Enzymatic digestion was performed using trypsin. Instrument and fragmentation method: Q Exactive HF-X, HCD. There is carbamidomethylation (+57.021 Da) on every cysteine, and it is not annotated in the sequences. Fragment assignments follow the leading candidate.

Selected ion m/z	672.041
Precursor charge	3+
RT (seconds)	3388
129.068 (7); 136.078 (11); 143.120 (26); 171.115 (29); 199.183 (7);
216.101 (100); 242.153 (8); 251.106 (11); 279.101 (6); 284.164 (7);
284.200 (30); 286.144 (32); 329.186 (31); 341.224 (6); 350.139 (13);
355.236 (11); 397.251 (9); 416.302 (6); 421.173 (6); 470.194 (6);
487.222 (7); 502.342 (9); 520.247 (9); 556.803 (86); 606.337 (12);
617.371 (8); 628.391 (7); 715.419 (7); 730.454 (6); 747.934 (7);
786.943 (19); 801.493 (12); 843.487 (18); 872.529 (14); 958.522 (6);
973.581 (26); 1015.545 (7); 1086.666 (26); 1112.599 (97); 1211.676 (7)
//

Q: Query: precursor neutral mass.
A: M = (m/z − 1.00728) × 3 = 2013.101 Da.

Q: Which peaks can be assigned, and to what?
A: 416.302 y_3 +KLR | 628.391 y_5 +PD | 715.419 y_6 +S | 958.522 y_8 +GW | 1015.545 y_9 +G | 1112.599 y_10 +P | 556.803 y_10 2+ | 1211.676 y_11 +V | 606.337 y_11 2+ | 747.934 y_14 2+ +GIL | 171.115 b_2 +VA | 286.144 b_3 +D | 520.247 b_5 +YA | 143.120 a_2 | 129.068 internal AG | 242.153 internal AGI | 251.106 internal DY-CO | 279.101 internal DY | 284.200 internal GIL | 350.139 internal ADY | 355.236 internal AGIL | 136.078 imm(Y)

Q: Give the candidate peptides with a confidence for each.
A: VADYAGILVPGGWSPDKLR
Certainty: almost certain
Alternative assignments: none

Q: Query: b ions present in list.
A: b2, b3 and b5.

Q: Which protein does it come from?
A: Type 1 glutamine amidotransferase domain-containing protein (RAK27_04415, A0AAW9JMS3, Carnobacterium maltaromaticum), residues 65 to 83.

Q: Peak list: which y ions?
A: y3, y5, y6, y8, y9, y10, y11 and y14.